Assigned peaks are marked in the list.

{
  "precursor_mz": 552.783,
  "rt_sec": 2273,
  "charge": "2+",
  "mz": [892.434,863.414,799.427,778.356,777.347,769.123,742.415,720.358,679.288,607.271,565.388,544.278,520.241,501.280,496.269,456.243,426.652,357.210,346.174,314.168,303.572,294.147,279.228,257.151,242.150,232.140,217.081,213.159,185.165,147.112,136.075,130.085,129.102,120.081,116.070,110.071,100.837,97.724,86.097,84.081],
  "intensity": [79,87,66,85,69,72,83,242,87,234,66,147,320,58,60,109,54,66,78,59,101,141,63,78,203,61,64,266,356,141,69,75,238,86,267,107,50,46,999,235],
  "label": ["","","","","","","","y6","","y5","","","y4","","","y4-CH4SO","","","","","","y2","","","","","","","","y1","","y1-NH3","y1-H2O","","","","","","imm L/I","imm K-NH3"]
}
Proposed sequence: SPSLLSEPM(+15.99)K 0.98
Elemental formula: C47H81N11O17S; Calculated mass: 1103.5533 Da; Explained intensity: 47%; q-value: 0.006; Neutral mass: 1103.551 Da

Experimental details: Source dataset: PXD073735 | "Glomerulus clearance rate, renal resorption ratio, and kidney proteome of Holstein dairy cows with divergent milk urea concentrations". The sample material stems from Bos taurus. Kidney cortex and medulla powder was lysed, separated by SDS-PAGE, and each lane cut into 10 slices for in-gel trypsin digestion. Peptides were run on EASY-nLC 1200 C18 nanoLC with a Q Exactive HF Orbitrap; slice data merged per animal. Sample details: strain: German Holstein; material: kidney cortex and medulla; medium: total mixed ration, 15% crude protein. Digest: trypsin. Instrument of acquisition: Q Exactive HF.